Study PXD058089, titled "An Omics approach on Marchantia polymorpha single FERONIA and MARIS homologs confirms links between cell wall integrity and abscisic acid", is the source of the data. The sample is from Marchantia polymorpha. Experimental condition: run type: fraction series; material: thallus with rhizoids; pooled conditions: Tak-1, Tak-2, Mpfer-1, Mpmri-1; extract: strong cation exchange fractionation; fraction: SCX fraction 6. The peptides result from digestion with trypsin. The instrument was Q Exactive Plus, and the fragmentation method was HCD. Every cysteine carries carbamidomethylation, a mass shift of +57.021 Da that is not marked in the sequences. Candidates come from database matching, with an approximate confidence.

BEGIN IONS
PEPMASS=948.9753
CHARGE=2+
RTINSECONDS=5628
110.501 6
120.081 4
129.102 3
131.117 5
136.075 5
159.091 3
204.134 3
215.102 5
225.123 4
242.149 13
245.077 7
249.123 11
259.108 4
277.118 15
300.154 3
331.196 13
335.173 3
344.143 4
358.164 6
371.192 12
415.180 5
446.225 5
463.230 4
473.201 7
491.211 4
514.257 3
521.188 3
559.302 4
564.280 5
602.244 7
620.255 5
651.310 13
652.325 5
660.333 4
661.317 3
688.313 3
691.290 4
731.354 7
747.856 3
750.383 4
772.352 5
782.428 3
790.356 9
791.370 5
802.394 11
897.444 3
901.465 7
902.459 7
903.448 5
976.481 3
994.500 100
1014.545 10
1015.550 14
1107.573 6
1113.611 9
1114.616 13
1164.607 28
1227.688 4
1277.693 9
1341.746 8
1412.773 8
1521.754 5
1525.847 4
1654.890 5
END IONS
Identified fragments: y(2) +GK (204.134) | y(3) +M (335.173) | y(4) +Q (463.230) | y(5) +T (564.280) | y(6) +S (651.310) | y(7) +V (750.383) | y(8) +F (897.444) | y(9) +P (994.500) | y(10) +I (1107.573) | y(11) +G (1164.607) | y(12) +L (1277.693) | y(14) +DE (1521.754) | b(2) +EF (277.118) | b(4) +VD (491.211) | b(5) +E (620.255) | b(7) +LG (790.356) | b(8) +I (903.448) | y(1)-H2O (129.102) | y(9)-H2O (976.481) | y(15)-NH3²⁺ (802.394) | b(2)-H2O (259.108) | b(4)-H2O (473.201) | b(5)-H2O (602.244) | b(7)-H2O (772.352) | a(2) (249.123) | internal VD (215.102) | internal DE (245.077) | internal ELG (300.154) | internal VDE (344.143) | internal DELG (415.180) | internal PFVSTQ (660.333) | Imm-F (120.081)
Proposed sequence: EFVDELGIPFVSTQMGK
ID confidence: 99%
Elemental formula: C86H133N19O27S
Calculated mass: 1895.9339 Da
Matched intensity: 60%
Neutral mass: 1895.936 Da
Order taken from the database: E1-F2, G16-K17
Likely interfering peptide: LQELANLVLVAGDIDPSK, charge 2, m/z 948.03; its peaks: b(2) (242.149) | y(3) (331.196) | b(3) (371.192) | y(4) (446.225) | y(7) (731.354) | y(9) (901.465) | y(10) (1014.545) | y(11) (1113.611)